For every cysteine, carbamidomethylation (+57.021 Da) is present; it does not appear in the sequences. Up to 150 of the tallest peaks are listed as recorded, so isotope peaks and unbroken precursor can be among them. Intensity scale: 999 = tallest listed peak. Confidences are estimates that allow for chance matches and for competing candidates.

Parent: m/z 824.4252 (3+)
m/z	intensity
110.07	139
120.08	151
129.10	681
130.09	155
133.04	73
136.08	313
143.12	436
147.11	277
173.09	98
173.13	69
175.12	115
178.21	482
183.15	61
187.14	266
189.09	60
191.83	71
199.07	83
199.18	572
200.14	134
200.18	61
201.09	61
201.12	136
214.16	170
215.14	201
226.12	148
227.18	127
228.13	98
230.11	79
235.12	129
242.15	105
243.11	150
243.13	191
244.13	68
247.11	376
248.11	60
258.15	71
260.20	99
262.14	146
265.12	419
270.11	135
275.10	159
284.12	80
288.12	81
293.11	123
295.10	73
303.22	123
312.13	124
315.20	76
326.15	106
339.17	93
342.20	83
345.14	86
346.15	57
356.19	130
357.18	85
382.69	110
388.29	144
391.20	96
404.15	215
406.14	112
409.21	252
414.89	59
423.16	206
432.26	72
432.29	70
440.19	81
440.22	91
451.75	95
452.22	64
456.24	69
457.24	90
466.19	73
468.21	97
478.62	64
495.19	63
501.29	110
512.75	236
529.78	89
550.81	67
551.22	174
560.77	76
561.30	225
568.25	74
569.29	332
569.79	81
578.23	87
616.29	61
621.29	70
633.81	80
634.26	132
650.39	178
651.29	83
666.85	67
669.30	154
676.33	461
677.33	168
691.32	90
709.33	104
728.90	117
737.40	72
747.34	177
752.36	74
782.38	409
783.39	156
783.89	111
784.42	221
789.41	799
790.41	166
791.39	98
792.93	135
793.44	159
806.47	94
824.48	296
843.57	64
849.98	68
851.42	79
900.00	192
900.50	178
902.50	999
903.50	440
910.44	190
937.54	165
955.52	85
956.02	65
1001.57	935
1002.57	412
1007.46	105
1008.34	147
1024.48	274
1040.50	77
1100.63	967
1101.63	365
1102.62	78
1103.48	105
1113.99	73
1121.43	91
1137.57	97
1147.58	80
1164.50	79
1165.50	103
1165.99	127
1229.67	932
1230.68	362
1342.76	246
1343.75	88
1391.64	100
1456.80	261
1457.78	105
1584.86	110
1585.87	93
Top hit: (ac)-MAGNQQTIQNLEVVLIDEEKR at M+1
Conf.: 0.85
Mods: acetylation on the N-terminus; Monoisotopic mass: 2469.2533 Da; Explained intensity: 41%; Bond coverage: 14 of 20; Neutral mass: 2470.254 Da (M+1 peak)
Peak annotations:
902.50  y7
1100.63  y9
1001.57  y8
1229.67  y10
789.41  y6
676.33  y5
903.50  y7 13C
1002.57  y8 13C
1101.63  y9 13C
1230.68  y10 13C
1456.80  y12
1342.76  y11
561.30  y4
784.42  y13-NH3++
900.00  y15++
900.50  y15++ 13C
677.33  y5 13C
790.41  y6 13C
793.44  y13++ 13C
243.11  int(AGN)
792.93  y13++
356.19  int(IQN)
303.22  y2
728.90  y12++
175.12  y1
501.29  y8++
1584.86  y13
1457.78  y12 13C
451.75  y7++
339.17  int(NLE-H2O)
1585.87  y13 13C
457.24  int(TIQN)
1343.75  y11 13C
955.52  y16-NH3++
357.18  int(NLE)
342.20  int(LEV)
1102.62  y9 13C2
432.26  y3
456.24  int(NLEV)
550.81  y9++
956.02  y16-NH3++ 13C

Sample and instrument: The sample was obtained from Borreliella burgdorferi. Recorded for this sample: run type: fraction series; strain: B31-5A4; extract: total proteome, high pH reversed-phase fractionation; fraction: fraction 13.